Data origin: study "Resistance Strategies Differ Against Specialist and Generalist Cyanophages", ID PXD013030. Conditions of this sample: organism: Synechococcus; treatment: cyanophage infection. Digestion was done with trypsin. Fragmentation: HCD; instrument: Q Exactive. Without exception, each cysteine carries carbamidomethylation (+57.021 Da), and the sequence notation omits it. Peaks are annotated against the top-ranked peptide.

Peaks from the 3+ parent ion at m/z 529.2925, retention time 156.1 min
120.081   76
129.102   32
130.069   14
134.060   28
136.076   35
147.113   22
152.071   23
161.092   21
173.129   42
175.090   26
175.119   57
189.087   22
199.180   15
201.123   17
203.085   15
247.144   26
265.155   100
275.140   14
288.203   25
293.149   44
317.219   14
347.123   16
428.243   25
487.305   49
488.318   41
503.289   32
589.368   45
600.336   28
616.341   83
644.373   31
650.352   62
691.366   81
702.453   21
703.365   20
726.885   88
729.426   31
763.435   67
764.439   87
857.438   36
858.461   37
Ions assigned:
y1	175.119
y2	288.203
y5	616.341
y6	729.426
y7	858.461
b5	600.336
b7	857.438
b2-H2O(2+)	120.081
Candidate: KQTELQELEAQLR
Conf.: 99%
Calculated monoisotopic mass: 1584.8471 Da; Mass error: +5.4 ppm; Share of listed intensity explained: 24%; Stretches of unproven order: K1-L5, E9-Q11